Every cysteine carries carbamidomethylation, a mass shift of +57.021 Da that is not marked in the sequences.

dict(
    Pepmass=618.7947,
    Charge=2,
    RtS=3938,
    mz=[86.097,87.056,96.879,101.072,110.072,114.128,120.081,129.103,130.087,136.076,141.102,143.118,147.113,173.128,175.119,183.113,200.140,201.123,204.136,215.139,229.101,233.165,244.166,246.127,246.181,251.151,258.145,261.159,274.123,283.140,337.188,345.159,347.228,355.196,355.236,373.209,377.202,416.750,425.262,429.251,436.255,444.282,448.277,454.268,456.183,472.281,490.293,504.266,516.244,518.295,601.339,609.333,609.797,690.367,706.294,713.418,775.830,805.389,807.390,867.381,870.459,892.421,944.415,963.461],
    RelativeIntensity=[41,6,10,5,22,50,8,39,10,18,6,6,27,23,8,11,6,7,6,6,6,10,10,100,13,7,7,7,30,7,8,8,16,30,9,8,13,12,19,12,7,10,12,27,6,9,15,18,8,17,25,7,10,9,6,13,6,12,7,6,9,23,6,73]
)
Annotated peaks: 86.097 imm L/I, 129.103 y1-H2O, 130.087 y1-NH3, 147.113 y1, 246.127 a2, 258.145 y2-H2O, 274.123 b2, 345.159 b3, 377.202 y3, 472.281 y4-H2O, 490.293 y4, 690.367 y6, 805.389 y7, 892.421 y8, 963.461 y9
Top candidate: CIASDAELTEK 99%
Theoretical neutral mass: 1235.5704 Da | Share of listed intensity explained: 42% | Cleavages seen: 7 of 10 | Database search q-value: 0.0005 | From protein: tRNA ligase (TRL1, P09880) | Location: 648-658 | Protein's organism: Saccharomyces cerevisiae | Residues whose order the peaks leave open: C1-I2, A6-E7, T9-E10

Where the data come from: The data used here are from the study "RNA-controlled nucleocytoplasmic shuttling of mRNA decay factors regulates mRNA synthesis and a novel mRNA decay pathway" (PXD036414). The biological material was derived from Saccharomyces cerevisiae. Digested with trypsin. MS2 spectra: HCD, acquired on Q Exactive.